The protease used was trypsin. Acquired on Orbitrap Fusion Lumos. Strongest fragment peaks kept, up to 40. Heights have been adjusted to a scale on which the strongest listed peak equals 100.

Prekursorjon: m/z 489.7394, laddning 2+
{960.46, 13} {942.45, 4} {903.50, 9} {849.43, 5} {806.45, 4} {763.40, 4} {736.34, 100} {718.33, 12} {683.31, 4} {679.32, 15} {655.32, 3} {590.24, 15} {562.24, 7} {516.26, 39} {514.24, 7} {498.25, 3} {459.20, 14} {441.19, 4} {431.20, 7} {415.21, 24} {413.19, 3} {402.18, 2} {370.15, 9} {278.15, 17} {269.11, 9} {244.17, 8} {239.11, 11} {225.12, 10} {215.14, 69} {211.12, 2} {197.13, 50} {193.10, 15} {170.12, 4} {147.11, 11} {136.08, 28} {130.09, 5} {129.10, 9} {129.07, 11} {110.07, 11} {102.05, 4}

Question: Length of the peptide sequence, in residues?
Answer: Its length is 8 residues.

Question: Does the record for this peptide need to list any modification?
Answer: No, nothing to report.

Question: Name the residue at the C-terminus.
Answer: K, that is, lysine.

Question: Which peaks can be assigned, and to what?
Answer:
147.11 → y1+ +K
278.15 → y2+ +M
415.21 → y3+ +H
516.26 → y4+ +T
679.32 → y5+ +Y
736.34 → y6+ +G
849.43 → y7+ +I
129.10 → y1-H2O+
130.09 → y1-NH3+
498.25 → y4-H2O+
718.33 → y6-H2O+
225.12 → b2-H2O+
683.31 → b6-H2O+
102.05 → a1+
215.14 → a2+
211.12 → internal TH-CO
239.11 → internal TH
269.11 → internal HM
370.15 → internal THM
402.18 → internal YTH
459.20 → internal GYTH
110.07 → H immonium
136.08 → Y immonium

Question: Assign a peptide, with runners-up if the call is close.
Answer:
#1 EIGYTHMK - 99%

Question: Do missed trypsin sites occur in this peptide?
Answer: Missed sites: 0.

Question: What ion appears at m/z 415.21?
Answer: m/z 415.21: y3+, the last 3 residues (HMK), charge 1+.

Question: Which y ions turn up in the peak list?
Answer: y1, y2, y3, y4, y5, y6 and y7.